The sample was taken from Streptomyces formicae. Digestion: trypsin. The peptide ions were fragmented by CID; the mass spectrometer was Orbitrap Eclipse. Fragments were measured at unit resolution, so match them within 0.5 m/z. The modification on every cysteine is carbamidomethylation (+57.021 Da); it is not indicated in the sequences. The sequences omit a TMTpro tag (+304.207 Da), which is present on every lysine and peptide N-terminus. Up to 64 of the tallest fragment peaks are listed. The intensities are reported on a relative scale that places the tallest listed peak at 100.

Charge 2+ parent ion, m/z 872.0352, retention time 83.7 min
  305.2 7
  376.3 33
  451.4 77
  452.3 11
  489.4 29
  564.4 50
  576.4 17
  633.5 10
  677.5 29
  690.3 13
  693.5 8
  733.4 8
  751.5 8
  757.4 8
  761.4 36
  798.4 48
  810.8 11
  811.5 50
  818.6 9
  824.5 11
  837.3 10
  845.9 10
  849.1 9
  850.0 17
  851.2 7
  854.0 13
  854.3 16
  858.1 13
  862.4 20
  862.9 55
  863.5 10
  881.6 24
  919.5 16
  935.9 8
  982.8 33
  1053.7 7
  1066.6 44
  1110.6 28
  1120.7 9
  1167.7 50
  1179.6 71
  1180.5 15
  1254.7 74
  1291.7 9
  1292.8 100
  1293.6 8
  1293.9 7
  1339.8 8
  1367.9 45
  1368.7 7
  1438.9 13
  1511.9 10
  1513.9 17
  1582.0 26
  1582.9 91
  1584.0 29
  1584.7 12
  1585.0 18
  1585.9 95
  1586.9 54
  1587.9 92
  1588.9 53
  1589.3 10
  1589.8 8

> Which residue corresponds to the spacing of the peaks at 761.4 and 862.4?
Observed 101.0, residue mass 101.0, matched to threonine (T).

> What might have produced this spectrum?
ALSGGATGFLLK - 99%

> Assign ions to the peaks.
376.3 is b(1)+; 451.4 is y(1)+; 452.3 is y(1)+ isotope; 489.4 is b(2)+; 564.4 is y(2)+; 576.4 is b(3)+; 633.5 is b(4)+; 677.5 is y(3)+; 690.3 is b(5)+; 761.4 is b(6)+; 824.5 is y(4)+; 862.4 is b(7)+; 862.9 is parent-H2O++; 881.6 is y(5)+; 919.5 is b(8)+; 982.8 is y(6)+; 1053.7 is y(7)+; 1066.6 is b(9)+; 1110.6 is y(8)+; 1167.7 is y(9)+; 1179.6 is b(10)+; 1180.5 is b(10)+ isotope; 1254.7 is y(10)+; 1292.8 is b(11)+; 1293.6 is b(11)+ isotope; 1367.9 is y(11)+; 1368.7 is y(11)+ isotope

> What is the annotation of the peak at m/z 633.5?
Peak at m/z 633.5, assigned b(4)+: the first 4 residues (ALSG), charge 1+.